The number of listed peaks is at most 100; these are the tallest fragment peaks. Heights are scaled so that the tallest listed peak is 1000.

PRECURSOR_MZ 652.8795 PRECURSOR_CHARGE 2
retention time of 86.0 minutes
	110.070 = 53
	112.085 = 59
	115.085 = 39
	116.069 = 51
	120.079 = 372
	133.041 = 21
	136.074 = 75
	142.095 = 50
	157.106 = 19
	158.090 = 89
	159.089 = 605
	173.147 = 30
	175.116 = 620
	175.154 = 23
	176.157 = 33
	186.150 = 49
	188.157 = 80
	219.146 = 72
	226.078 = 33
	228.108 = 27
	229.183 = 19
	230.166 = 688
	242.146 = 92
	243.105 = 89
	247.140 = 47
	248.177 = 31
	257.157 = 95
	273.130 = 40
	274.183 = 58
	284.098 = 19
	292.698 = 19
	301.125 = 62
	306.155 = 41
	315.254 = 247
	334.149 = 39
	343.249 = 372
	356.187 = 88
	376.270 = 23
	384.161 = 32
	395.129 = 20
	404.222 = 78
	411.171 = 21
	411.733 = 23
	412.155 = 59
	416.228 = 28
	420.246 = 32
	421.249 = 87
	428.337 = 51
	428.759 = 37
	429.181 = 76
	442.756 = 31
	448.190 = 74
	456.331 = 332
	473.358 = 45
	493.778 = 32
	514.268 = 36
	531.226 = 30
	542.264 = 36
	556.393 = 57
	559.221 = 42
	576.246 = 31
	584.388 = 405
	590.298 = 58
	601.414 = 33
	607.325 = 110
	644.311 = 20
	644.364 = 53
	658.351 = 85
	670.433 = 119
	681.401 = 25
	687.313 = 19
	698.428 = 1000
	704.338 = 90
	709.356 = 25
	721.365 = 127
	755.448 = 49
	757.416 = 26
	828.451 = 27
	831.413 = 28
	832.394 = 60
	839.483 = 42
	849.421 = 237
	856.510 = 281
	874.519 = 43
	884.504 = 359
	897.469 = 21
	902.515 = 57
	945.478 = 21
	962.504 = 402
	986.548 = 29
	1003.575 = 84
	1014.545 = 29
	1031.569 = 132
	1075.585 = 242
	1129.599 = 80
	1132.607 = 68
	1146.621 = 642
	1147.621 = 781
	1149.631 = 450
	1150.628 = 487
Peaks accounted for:
| m/z | ion |
|---|---|
| 175.116 | y1 +R |
| 274.183 | y2 +V |
| 421.249 | y3 +F |
| 607.325 | y4 +W |
| 721.365 | y5 +N |
| 849.421 | y6 +Q |
| 962.504 | y7 +I |
| 343.249 | b1 +(+229.16)-L |
| 456.331 | b2 +I |
| 584.388 | b3 +Q |
| 698.428 | b4 +N |
| 884.504 | b5 +W |
| 1031.569 | b6 +F |
| 157.106 | y1-H2O |
| 158.090 | y1-NH3 |
| 257.157 | y2-NH3 |
| 404.222 | y3-NH3 |
| 590.298 | y4-NH3 |
| 704.338 | y5-NH3 |
| 832.394 | y6-NH3 |
| 945.478 | y7-NH3 |
| 681.401 | b4-NH3 |
| 1014.545 | b6-NH3 |
| 315.254 | a1 |
| 428.337 | a2 |
| 556.393 | a3 |
| 670.433 | a4 |
| 856.510 | a5 |
| 1003.575 | a6 |
| 644.364 | prec-NH3 2+ |
| 219.146 | internal FV-CO |
| 242.146 | internal IQ |
| 243.105 | internal QN |
| 247.140 | internal FV |
| 273.130 | internal NW-CO |
| 301.125 | internal NW |
| 306.155 | internal WF-CO |
| 334.149 | internal WF |
| 356.187 | internal IQN |
| 429.181 | internal QNW |
| 448.190 | internal NWF |
| 542.264 | internal IQNW |
| 576.246 | internal QNWF |
| 112.085 | R-NH3 immonium |
| 120.079 | F immonium |
| 159.089 | W immonium |
| 230.166 | cleaved tag |
Candidate sequences:
  (+229.16)-LIQNWFVR, probability 99%
Modifications: a TMT 6/10/11-plex tag on the N-terminus; Elemental formula: C60[13C]4H98N15[15N]O13; Precursor error: -12.2 ppm; Share of listed intensity explained: 65%; Measured neutral mass: 1303.744 Da; Order not fixed by the main ion series: none

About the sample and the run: Species of origin: Mus musculus. Sample details: run type: fraction series; material: striatum; mixed conditions: vehicle + L-dopa and sitagliptin + L-dopa; fraction: fraction 11. Protease used: trypsin. Peptides were fragmented with HCD and the spectra were recorded on Orbitrap Exploris 240.